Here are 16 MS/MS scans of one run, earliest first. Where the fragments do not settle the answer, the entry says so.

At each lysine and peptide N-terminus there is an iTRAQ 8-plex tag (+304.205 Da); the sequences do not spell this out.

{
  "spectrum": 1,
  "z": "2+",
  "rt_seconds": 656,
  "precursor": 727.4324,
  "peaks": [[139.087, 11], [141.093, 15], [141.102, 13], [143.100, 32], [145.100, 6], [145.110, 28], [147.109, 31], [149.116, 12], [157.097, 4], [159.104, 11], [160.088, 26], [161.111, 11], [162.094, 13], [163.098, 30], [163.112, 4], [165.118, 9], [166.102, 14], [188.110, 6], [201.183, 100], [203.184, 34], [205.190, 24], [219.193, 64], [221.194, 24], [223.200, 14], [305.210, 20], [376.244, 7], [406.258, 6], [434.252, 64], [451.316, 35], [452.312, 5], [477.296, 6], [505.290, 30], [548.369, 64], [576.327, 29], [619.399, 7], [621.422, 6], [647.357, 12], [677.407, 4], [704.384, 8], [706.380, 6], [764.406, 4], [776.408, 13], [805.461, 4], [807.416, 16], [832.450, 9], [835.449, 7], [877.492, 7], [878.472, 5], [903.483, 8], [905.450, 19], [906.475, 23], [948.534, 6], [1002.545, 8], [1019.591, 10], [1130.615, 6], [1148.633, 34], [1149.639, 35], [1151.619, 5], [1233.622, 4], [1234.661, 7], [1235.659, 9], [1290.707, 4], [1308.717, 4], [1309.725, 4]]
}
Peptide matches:
#1 EAAQQAVK at M+1 [firm, 99%]
Intensity explained: 21%; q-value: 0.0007
Annotated peaks:
  305.210 tag ion
  406.258 a1+
  434.252 b1+
  451.316 y1+
  477.296 a2+
  505.290 b2+
  576.327 b3+
  621.422 y3+
  704.384 b4+
  832.450 b5+
  903.483 b6+
  1002.545 b7+

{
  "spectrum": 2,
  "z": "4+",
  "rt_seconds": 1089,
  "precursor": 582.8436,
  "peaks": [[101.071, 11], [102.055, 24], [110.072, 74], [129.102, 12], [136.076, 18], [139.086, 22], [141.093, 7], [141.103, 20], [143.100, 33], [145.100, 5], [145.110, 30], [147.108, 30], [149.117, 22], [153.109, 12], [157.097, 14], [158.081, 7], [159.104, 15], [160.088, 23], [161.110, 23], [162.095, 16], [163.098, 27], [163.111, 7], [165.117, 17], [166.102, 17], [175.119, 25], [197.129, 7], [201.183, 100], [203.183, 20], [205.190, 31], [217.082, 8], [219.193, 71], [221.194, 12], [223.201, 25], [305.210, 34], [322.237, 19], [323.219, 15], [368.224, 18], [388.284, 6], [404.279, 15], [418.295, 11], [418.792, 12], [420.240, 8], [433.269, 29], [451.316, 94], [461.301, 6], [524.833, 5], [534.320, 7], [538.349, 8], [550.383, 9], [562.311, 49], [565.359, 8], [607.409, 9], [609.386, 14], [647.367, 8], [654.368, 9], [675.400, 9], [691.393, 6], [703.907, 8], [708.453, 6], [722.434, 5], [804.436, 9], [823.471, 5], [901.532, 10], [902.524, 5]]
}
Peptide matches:
#1 VKPDN(deam)SGVVTDGVK [good, 85%]
Intensity explained: 17%; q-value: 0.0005; From protein: Electron transfer flavoprotein subunit beta (A0A3Q1FQW4)
Annotated peaks:
  305.210 tag ion
  404.279 b1+
  418.792 b2++
  451.316 y1+
  524.833 b4++
  550.383 y2+
  607.409 y3+
  654.368 b7++
  703.907 b8++
  722.434 y4+
  823.471 y5+

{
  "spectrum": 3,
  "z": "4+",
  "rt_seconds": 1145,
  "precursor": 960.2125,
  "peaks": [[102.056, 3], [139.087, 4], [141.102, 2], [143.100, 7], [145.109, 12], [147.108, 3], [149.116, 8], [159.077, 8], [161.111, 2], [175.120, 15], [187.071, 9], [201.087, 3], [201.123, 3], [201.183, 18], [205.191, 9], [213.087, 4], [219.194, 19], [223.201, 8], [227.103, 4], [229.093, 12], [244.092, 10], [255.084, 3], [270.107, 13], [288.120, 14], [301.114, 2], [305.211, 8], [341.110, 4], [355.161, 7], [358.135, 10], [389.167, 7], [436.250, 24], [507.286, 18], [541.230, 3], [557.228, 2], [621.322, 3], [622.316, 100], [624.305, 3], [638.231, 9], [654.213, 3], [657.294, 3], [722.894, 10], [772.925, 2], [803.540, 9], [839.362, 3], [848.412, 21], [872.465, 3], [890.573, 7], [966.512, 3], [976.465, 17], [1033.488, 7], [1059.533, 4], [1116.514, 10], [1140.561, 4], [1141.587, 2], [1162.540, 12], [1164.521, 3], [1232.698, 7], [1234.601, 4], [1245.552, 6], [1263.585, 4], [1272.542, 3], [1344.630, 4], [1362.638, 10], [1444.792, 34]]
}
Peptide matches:
#1 MADPEQGETVNN(deam)EGETSAEVPDNNNSPVKR [tentative, 40%]
#2 MADPEQGETVN(deam)NEGETSAEVPDNNNSPVKR [speculative, 30%]
#3 MADPEQGETVNNEGETSAEVPDNNNSPVKR at M+1 [speculative, 20%]
From protein: Uncharacterized protein (A0A3Q1FV78)
Annotated peaks for the first candidate:
  102.056 immonium E
  159.077 int SA
  175.120 y1+
  187.071 int AD
  201.087 int AE
  201.123 int TV
  213.087 int DP
  227.103 int PE
  229.093 int NN
  270.107 int GET-H2O
  288.120 int GET
  305.211 tag ion
  355.161 int PEQ
  389.167 int ETSA
  436.250 b1+
  507.286 b2+
  622.316 b3+
  722.894 y10++
  803.540 y4+
  848.412 b5+
  872.465 y13++
  890.573 y5+
  966.512 y15++
  976.465 b6+
  1033.488 b7+
  1059.533 y17++
  1162.540 b8+
  1232.698 y8+
  1245.552 b9-H2O+
  1263.585 b9+
  1344.630 b10-H2O+
  1362.638 b10+
  1444.792 y10+

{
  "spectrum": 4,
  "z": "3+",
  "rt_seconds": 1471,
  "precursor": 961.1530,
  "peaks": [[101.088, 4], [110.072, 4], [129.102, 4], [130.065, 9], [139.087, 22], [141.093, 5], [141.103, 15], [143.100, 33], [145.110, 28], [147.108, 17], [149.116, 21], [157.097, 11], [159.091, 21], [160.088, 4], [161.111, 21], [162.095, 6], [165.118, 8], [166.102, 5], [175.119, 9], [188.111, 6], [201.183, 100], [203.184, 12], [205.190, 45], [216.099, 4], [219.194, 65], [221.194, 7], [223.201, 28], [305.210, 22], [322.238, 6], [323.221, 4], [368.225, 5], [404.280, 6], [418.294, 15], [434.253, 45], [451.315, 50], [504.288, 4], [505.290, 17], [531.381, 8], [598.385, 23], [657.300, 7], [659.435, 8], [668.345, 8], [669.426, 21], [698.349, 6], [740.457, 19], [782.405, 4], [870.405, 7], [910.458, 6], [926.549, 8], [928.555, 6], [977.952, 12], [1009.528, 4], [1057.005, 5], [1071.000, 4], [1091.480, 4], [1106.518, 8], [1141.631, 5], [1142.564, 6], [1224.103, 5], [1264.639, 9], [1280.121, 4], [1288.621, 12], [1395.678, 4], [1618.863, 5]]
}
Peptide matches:
#1 EAYNQVRDDNTETNWAAFK at M+1 [firm, 99%]
Intensity explained: 31%; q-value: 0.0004; From protein: Coactosin-like protein (A0A3Q1G764)
Annotated peaks:
  159.091 immonium W
  434.253 b1+
  451.315 y1+
  505.290 b2+
  598.385 y2+
  668.345 b3+
  669.426 y3+
  698.349 b9++
  740.457 y4+
  782.405 b4+
  870.405 b12++
  910.458 b5+
  926.549 y5+
  977.952 b14++
  1009.528 b6+
  1071.000 b15++
  1106.518 b16++
  1141.631 y7+
  1224.103 y18++
  1395.678 b9+

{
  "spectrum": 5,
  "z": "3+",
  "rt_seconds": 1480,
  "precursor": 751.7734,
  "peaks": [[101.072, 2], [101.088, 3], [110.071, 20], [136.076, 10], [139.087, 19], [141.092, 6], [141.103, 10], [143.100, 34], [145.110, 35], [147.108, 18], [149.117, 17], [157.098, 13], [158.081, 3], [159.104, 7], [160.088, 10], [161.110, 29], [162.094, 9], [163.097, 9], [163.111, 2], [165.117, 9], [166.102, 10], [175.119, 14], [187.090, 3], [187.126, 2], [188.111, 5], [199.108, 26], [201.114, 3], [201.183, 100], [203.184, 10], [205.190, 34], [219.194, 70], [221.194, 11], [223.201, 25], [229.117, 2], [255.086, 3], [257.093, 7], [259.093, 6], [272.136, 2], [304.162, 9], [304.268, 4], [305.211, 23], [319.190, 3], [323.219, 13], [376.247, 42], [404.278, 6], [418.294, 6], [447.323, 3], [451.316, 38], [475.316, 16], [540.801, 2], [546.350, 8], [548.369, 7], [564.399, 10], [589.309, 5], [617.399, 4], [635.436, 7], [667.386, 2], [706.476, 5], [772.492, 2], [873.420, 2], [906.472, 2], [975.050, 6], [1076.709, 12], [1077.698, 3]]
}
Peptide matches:
#1 AVAASSDRN(deam)GISLAALK [good, 90%]
Intensity explained: 21%; From protein: Si:ch211-103n10.5 (A0A3Q1EYA2)
Annotated peaks:
  305.211 tag ion
  376.247 b1+
  447.323 a2+
  451.316 y1+
  475.316 b2+
  546.350 b3+
  564.399 y2+
  589.309 b9++
  617.399 b4+
  635.436 y3+
  706.476 y4+
  906.472 b7+
  1076.709 y8+

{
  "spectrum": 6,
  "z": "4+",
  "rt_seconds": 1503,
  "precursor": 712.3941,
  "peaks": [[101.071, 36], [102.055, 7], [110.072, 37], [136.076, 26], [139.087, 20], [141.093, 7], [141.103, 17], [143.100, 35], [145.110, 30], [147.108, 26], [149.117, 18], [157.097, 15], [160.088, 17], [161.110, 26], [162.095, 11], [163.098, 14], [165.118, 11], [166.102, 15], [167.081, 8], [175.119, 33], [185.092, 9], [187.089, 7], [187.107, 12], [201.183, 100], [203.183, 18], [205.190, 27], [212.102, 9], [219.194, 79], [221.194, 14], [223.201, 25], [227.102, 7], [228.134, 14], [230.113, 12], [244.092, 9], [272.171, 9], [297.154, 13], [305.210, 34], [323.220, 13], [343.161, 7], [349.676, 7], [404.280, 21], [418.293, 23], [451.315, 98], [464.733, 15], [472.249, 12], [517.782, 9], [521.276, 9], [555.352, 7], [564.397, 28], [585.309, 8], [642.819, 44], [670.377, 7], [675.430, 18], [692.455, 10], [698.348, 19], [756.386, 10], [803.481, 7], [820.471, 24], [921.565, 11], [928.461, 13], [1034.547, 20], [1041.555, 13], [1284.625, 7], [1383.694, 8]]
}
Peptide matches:
#1 LHDEEIQDVQVSVQTQQLK at M+1 [firm, 98%]
Intensity explained: 36%; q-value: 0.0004; From protein: Peripherin (A0A3Q1EPX6)
Annotated peaks:
  101.071 immonium Q
  102.055 immonium E
  110.072 immonium H
  305.210 tag ion
  343.161 int QDV
  418.293 b1+
  451.315 y1+
  464.733 b5++
  521.276 b6++
  555.352 b2+
  564.397 y2+
  585.309 b7++
  642.819 b8++
  670.377 b3+
  675.430 y3-NH3+
  692.455 y3+
  756.386 b10++
  803.481 y4-NH3+
  921.565 y5+
  928.461 b5+
  1041.555 b6+
  1284.625 b8+
  1383.694 b9+

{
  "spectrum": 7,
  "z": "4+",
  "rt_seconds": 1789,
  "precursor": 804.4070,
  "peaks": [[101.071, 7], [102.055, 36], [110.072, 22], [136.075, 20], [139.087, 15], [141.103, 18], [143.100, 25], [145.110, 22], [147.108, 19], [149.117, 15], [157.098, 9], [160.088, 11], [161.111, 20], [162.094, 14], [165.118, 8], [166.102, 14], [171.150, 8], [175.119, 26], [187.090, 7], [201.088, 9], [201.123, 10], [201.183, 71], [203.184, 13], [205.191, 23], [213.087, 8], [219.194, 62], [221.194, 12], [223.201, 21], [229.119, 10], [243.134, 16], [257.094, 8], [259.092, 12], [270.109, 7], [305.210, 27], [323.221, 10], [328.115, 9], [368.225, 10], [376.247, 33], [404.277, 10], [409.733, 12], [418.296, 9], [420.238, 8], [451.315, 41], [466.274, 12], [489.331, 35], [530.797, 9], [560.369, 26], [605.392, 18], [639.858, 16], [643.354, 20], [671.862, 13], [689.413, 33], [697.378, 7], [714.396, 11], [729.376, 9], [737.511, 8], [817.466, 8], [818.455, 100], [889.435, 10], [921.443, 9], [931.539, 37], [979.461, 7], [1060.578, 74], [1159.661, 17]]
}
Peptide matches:
#1 AIAEEIEVVDGPDDN(deam)GEM(ox)FTRPGK [good, 95%]
Intensity explained: 46%; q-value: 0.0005; From protein: Cytochrome c1, heme protein, mitochondrial (A0A3Q1H146)
Annotated peaks:
  102.055 immonium E
  270.109 int DGP
  305.210 tag ion
  328.115 int PDD
  376.247 b1+
  451.315 y1+
  489.331 b2+
  560.369 b3+
  605.392 y3+
  639.858 y9-CH4SO++
  643.354 y8++
  671.862 y9++
  689.413 b4+
  729.376 y10++
  818.455 b5+
  889.435 y14-CH4SO++
  921.443 y14++
  931.539 b6+
  1060.578 b7+
  1159.661 b8+

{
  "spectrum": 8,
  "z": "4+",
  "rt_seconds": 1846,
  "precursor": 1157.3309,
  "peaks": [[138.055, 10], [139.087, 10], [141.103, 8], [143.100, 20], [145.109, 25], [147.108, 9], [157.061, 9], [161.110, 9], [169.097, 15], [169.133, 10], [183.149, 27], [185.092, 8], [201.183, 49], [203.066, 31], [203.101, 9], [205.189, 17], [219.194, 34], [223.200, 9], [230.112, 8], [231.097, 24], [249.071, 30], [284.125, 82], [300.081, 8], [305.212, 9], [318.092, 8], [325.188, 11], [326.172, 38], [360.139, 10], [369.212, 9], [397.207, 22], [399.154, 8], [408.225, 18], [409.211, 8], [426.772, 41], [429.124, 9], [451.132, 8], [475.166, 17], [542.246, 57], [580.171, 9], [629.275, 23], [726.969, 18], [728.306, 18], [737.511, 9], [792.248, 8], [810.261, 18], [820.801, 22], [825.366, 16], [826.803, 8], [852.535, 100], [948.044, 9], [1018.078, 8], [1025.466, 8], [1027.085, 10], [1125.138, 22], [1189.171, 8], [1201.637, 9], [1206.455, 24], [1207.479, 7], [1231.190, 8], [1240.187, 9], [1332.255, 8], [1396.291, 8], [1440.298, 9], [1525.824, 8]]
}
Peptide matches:
#1 KDPAKPTEDASPVQTLAESPIDTDPADITEEDSDD at M+1 [fair, 80%]
#2 KDPAKPTEDASPVQ(deam)TLAESPIDTDPADITEEDSDD [speculative, 10%]
From protein: Synuclein alpha (A0A3Q1FHS4)
Annotated peaks for the first candidate:
  249.071 y2+
  284.125 int DPA
  305.212 tag ion
  318.092 y3-H2O+
  325.188 int PVQ
  326.172 int PID
  360.139 int TEE
  397.207 int PADI
  426.772 b2++
  451.132 y4+
  475.166 int TEED
  542.246 int PIDTD
  580.171 y5+
  726.969 b5++
  737.511 b1+
  792.248 y7-H2O+
  810.261 y7+
  826.803 b15+++
  852.535 b2+
  948.044 b9++
  1018.078 b11-H2O++
  1027.085 b11++
  1125.138 b13++
  1189.171 b14++
  1206.455 y11+
  1231.190 b15-NH3++
  1396.291 b18++

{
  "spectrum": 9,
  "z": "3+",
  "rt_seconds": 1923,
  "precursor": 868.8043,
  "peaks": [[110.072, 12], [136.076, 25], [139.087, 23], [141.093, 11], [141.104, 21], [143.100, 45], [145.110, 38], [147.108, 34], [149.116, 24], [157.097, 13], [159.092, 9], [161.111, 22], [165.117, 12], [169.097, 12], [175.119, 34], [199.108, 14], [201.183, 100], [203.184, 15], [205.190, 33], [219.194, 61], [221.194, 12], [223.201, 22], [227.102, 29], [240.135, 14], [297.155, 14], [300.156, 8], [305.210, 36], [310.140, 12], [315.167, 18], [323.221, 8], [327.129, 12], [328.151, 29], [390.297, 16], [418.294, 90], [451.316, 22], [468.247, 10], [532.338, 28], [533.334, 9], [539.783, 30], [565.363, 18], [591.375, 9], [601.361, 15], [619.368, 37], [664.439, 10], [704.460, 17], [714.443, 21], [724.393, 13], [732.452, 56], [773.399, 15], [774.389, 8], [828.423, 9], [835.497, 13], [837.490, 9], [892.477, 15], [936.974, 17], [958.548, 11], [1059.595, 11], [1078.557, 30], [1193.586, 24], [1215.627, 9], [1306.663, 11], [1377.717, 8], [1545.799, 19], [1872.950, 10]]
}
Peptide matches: unassigned

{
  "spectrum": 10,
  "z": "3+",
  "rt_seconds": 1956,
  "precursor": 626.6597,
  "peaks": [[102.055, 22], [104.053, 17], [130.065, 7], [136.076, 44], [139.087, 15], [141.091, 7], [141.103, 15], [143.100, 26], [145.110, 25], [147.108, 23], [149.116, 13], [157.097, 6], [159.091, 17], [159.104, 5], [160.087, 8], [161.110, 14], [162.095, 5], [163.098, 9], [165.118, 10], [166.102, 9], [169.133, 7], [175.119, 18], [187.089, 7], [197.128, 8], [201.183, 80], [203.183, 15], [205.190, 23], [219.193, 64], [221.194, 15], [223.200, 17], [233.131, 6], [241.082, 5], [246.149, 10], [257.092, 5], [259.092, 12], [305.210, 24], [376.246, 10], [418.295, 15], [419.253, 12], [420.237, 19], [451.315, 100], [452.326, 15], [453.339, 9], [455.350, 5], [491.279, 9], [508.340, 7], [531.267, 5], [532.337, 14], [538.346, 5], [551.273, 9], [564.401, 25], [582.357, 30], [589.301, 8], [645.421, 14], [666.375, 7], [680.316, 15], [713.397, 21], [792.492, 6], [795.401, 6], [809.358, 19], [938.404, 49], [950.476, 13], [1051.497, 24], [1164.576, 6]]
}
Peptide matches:
#1 DMEEELLMMK at M+1 [firm, 99%]
Intensity explained: 32%; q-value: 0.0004; From protein: ELKS/RAB6-interacting/CAST family member 1a (A0A3Q1FU62)
Annotated peaks:
  102.055 immonium E
  104.053 immonium M
  305.210 tag ion
  420.237 b1+
  451.315 y1+
  551.273 b2+
  582.357 y2+
  680.316 b3+
  713.397 y3+
  809.358 b4+
  938.404 b5+
  1051.497 b6+
  1164.576 b7+

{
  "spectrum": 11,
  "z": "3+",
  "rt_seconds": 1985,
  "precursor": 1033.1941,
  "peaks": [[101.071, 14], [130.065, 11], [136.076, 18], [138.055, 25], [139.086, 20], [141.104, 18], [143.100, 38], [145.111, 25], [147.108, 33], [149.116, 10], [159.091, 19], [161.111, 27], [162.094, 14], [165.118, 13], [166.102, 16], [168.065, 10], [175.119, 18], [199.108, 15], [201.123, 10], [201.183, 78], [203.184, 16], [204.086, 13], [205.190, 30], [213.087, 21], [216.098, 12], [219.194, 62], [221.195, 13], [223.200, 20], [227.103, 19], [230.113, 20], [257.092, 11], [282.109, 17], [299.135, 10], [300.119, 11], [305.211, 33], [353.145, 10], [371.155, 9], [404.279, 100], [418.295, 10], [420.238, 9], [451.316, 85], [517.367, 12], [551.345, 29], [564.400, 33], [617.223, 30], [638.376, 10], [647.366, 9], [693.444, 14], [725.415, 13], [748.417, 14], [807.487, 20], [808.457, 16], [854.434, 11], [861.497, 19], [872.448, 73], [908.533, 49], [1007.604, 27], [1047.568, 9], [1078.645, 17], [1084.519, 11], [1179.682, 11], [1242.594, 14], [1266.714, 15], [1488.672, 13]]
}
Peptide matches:
#1 VFSSM(ox)PDSAMDLTQSTAVTNELK at M+1 [firm, 98%]
Intensity explained: 47%; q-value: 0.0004; From protein: Neuronal intermediate filament family member 1 (A0A3Q1FXX1)
Annotated peaks:
  101.071 immonium Q
  282.109 int PDS-H2O
  300.119 int PDS
  305.211 tag ion
  371.155 int PDSA
  404.279 b1+
  451.316 y1+
  551.345 b2+
  564.400 y2+
  617.223 int PDSAMD
  638.376 b3+
  693.444 y3+
  725.415 b4+
  748.417 y11++
  807.487 y4+
  854.434 b5-H2O+
  872.448 b5+
  908.533 y5+
  1007.604 y6+
  1078.645 y7+
  1084.519 b7+
  1179.682 y8+
  1242.594 b9+
  1266.714 y9+
  1488.672 b11+

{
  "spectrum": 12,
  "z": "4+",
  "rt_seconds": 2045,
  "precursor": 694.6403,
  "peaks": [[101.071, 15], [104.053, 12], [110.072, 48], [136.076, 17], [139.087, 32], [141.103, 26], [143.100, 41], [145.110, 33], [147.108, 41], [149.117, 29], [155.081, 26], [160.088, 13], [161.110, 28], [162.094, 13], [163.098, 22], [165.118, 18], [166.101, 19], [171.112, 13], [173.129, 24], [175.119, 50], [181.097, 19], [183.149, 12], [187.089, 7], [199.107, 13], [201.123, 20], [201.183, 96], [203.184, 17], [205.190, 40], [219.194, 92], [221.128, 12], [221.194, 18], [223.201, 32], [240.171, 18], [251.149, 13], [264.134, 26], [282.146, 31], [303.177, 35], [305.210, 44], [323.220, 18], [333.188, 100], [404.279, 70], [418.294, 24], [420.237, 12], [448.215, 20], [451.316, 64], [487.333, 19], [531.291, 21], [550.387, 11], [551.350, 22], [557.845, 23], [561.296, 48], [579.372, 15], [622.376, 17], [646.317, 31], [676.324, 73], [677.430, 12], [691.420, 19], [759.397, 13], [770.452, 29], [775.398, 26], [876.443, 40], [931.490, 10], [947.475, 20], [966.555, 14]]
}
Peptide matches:
#1 VFMKPGLPTTFATVDIDGTR at M+1 [firm, 99%]
Intensity explained: 31%; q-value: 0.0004
Annotated peaks:
  104.053 immonium M
  175.119 y1+
  305.210 tag ion
  333.188 y3+
  404.279 b1+
  448.215 y4+
  551.350 b2+
  557.845 b4++
  561.296 y5+
  676.324 y6+
  691.420 b7++
  775.398 y7+
  876.443 y8+
  947.475 y9+

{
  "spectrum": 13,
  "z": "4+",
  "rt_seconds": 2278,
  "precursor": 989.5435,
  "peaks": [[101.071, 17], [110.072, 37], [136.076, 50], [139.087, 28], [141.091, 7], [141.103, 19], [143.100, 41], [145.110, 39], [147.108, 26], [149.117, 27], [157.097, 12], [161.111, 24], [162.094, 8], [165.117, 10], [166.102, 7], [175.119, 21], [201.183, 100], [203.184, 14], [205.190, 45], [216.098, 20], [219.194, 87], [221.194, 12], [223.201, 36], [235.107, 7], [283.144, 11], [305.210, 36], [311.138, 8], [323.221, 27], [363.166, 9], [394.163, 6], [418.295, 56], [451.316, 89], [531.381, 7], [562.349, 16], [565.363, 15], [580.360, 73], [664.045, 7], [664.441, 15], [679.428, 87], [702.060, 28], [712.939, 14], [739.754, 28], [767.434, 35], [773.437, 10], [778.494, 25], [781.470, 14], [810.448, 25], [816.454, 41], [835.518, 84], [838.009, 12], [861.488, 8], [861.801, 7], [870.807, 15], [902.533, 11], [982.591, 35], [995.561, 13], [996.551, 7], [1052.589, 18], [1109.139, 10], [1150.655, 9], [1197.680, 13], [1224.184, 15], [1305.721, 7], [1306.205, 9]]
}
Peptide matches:
#1 IFVGGVKDHIEADNLTEYFSQFGVVEK at M+1 [firm, 99%]
Intensity explained: 59%; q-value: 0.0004; From protein: Heteroous nuclear ribonucleoprotein A0 (A0A3Q1ECW1)
Annotated peaks:
  101.071 immonium Q
  110.072 immonium H
  136.076 immonium Y
  157.097 int VG
  216.098 int SQ
  235.107 int FS
  283.144 int YF-CO
  305.210 tag ion
  311.138 int YF
  363.166 int FSQ
  394.163 int TEY
  418.295 b1+
  451.316 y1+
  562.349 y2-H2O+
  565.363 b2+
  580.360 y2+
  664.045 b13+++
  664.441 b3+
  679.428 y3+
  702.060 b14+++
  712.939 b8++
  739.754 b15+++
  773.437 b16+++
  778.494 y4+
  781.470 b9++
  816.454 b17+++
  835.518 y5+
  838.009 b10++
  870.807 b18+++
  902.533 b11++
  982.591 y6+
  995.561 b13++
  1052.589 b14++
  1109.139 b15++
  1150.655 b16-H2O++
  1197.680 y8+
  1224.184 b17++
  1305.721 b18++

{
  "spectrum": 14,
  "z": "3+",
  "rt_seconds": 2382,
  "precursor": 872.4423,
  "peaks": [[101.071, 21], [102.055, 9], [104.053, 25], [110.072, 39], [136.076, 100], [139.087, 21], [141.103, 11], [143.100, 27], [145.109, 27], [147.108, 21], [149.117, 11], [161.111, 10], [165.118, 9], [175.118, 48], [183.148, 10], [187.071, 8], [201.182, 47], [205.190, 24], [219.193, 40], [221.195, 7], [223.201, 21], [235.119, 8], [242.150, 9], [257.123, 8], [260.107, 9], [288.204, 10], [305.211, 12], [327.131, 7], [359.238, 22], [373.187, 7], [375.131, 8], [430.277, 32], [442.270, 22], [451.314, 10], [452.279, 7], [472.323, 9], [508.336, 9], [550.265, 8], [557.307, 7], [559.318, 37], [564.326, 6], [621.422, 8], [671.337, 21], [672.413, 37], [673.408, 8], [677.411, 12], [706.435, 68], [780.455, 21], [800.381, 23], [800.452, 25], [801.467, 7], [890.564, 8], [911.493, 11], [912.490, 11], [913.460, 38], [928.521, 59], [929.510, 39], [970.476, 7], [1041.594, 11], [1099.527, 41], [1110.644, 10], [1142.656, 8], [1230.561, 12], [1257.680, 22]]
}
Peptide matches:
#1 HN(deam)NEIGEMQDTIQQLEAALR [tentative, 55%]
#2 HNN(deam)EIGEMQDTIQQLEAALR [tentative, 40%]
From protein: Neuronal intermediate filament family member 1 (A0A3Q1FXX1)
Annotated peaks for the first candidate:
  101.071 immonium Q
  102.055 immonium E
  104.053 immonium M
  110.072 immonium H
  175.118 y1+
  187.071 int GE
  242.150 int IQ
  257.123 int QQ
  260.107 int MQ
  288.204 y2+
  305.211 tag ion
  359.238 y3+
  375.131 int MQD
  430.277 y4+
  442.270 b1+
  550.265 b7++
  557.307 b2+
  559.318 y5+
  671.337 b3+
  672.413 y6+
  800.381 b4+
  800.452 y7+
  911.493 y8-NH3+
  912.490 y8-NH3+ 13C
  913.460 b5+
  928.521 y8+
  970.476 b6+
  1041.594 y9+
  1099.527 b7+
  1142.656 y10+
  1230.561 b8+
  1257.680 y11+

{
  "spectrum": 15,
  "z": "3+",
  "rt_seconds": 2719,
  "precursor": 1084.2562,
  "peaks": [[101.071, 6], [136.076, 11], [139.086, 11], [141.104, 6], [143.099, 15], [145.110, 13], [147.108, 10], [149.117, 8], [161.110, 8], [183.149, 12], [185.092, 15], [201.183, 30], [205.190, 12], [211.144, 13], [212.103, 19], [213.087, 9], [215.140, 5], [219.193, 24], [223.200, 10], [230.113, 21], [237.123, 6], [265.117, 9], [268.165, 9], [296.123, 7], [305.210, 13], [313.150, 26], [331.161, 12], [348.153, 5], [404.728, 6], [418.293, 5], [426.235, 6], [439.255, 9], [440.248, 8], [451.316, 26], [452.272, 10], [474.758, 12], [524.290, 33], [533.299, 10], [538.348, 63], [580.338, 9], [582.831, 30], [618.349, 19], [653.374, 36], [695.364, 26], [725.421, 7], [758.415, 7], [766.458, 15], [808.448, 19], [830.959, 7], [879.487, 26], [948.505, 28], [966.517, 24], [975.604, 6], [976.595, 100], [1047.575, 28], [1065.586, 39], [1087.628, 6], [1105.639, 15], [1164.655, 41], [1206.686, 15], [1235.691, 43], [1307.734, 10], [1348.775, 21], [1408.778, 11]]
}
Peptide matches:
#1 FQDIASVVALTQTYTTTEPLIDSK at M+1 [fair, 65%]
#2 FQDIASVVALTQ(deam)TYTTTEPLIDSK [speculative, 35%]
From protein: Synapsin-1 (A0A3Q1EWT8)
Annotated peaks for the first candidate:
  101.071 immonium Q
  136.076 immonium Y
  183.149 int PL-CO
  211.144 int PL
  212.103 int TQ-H2O
  215.140 int LT
  230.113 int TQ
  237.123 int TY-CO
  265.117 int TY
  305.210 tag ion
  313.150 int TQT-H2O
  331.161 int TQT
  439.255 int PLID
  451.316 y1+
  538.348 y2+
  580.338 b2+
  653.374 y3+
  695.364 b3+
  766.458 y4+
  808.448 b4+
  879.487 b5+
  948.505 b6-H2O+
  966.517 b6+
  976.595 y6+
  1047.575 b7-H2O+
  1065.586 b7+
  1087.628 y7-H2O+
  1105.639 y7+
  1164.655 b8+
  1206.686 y8+
  1235.691 b9+
  1307.734 y9+
  1348.775 b10+
  1408.778 y10+

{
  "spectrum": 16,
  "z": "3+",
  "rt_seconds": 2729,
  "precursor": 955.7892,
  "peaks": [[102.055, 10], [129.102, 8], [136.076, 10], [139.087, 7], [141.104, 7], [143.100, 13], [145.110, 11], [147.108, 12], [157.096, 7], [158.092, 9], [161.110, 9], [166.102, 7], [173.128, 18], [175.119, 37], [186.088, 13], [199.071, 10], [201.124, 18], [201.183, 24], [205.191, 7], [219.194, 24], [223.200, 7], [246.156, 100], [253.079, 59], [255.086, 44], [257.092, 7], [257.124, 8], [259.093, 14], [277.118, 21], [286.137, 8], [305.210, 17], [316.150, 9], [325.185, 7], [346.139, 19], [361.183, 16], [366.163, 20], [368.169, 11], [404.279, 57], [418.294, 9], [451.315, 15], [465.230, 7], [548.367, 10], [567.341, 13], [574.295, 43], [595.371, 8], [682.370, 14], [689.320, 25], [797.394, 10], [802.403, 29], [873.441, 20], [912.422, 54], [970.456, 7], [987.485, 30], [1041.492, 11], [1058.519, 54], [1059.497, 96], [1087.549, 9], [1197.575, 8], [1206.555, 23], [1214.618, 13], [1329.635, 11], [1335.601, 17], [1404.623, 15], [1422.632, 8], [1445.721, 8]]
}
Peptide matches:
#1 VYDDDFFESLDGVANALDNVDAR at M+1 [firm, 99%]
Intensity explained: 68%; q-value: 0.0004
Annotated peaks:
  102.055 immonium E
  129.102 int GV-CO
  136.076 immonium Y
  157.096 int GV
  158.092 y1-NH3+
  173.128 int SL-CO
  175.119 y1+
  186.088 int AN
  201.124 int SL
  246.156 y2+
  257.124 int ANA
  277.118 int FE
  286.137 int LDG
  305.210 tag ion
  316.150 int SLD
  361.183 y3+
  404.279 b1+
  567.341 b2+
  574.295 y5+
  682.370 b3+
  689.320 y6+
  797.394 b4+
  802.403 y7+
  873.441 y8+
  912.422 b5+
  970.456 y9-NH3+
  987.485 y9+
  1058.519 y10+
  1059.497 b6+
  1197.575 y12-NH3+
  1206.555 b7+
  1214.618 y12+
  1329.635 y13+
  1335.601 b8+
  1404.623 b9-H2O+
  1422.632 b9+

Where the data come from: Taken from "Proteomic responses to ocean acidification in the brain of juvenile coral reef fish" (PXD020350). The sample was prepared from Acanthochromis polyacanthus. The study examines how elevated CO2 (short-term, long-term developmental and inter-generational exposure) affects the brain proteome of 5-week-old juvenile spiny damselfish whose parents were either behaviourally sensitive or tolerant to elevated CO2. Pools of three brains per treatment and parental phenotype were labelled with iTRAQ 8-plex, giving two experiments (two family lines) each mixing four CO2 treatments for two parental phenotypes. The sample: material: whole brain; time: juvenile, 5 weeks old; extract: protein, tryptic peptides, SCX fractionated; mixed channels: control and elevated CO2 (short-term, long-term, inter-generational) for sensitive and tolerant parental phenotypes. Digest: trypsin. The instrument in this experiment was Q Exactive HF.